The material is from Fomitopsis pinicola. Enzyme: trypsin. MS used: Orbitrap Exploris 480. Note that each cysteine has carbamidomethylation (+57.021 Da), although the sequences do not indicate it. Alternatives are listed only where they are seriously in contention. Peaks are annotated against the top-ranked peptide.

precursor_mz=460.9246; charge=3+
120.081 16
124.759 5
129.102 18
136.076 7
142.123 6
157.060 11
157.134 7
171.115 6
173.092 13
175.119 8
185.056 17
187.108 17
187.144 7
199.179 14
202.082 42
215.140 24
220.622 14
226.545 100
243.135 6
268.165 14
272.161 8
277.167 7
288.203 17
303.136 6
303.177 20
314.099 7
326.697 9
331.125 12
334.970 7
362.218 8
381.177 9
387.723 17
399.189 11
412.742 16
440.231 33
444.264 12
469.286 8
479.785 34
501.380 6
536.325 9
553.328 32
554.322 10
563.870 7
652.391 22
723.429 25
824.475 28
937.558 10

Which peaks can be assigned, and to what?
m/z 175.119: y1
m/z 303.177: y3
m/z 440.231: y4
m/z 220.622: y4^2
m/z 553.328: y5
m/z 277.167: y5^2
m/z 652.391: y6
m/z 326.697: y6^2
m/z 723.429: y7
m/z 362.218: y7^2
m/z 824.475: y8
m/z 412.742: y8^2
m/z 937.558: y9
m/z 469.286: y9^2
m/z 202.082: b2
m/z 331.125: b3
m/z 185.056: b2-NH3
m/z 314.099: b3-NH3
m/z 303.136: a3
m/z 171.115: internal-AV
m/z 173.092: internal-TA
m/z 187.144: internal-LT-CO
m/z 215.140: internal-LT
m/z 243.135: internal-EI
m/z 272.161: internal-TAV

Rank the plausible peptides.
SNEILTAVIHGAR
Chance of being right: 99%

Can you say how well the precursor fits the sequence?
Calculation gives m/z 460.9246, hence an error of -0.1 ppm.

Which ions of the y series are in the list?
y1, y3, y4, y5, y6, y7, y8 and y9.